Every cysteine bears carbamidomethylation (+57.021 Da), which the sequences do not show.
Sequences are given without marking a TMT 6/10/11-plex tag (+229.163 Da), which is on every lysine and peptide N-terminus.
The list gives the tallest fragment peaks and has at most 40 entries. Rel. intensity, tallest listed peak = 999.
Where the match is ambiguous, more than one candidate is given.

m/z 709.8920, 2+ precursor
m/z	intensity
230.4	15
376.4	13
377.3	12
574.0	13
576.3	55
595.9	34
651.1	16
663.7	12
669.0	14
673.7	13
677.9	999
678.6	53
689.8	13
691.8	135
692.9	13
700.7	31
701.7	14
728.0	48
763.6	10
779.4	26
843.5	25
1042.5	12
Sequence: FFGM(+15.99)DSLK
Certainty: secure
PTMs: oxidation on M4; Formula: C60[13C]8H105N11[15N]2O17S; Theoretical neutral mass: 1417.7681 Da; Precursor mass error: +0.9 ppm; Bond coverage: 3 of 7; From protein: Phosphatidylethanolamine N-methyltransferase (CHO2, P05374); Species: Saccharomyces cerevisiae; Neutral mass: 1417.769 Da; Stretches of unproven order: F1-M4, S6-L7
Identified fragments: 376.4 y1; 576.3 y3; 691.8 y4; 843.5 b5; 700.7 prec-H2O++; 692.9 y4 isotope

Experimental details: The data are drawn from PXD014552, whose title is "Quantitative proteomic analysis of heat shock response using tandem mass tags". Sampled organism(s): Saccharomyces cerevisiae. Recorded for this sample: run type: fraction series; method: TMT 2-plex, multinotch SPS-MS3, Orbitrap Fusion; fraction: super-fraction 6. Fragment m/z values are accurate only to about 0.5.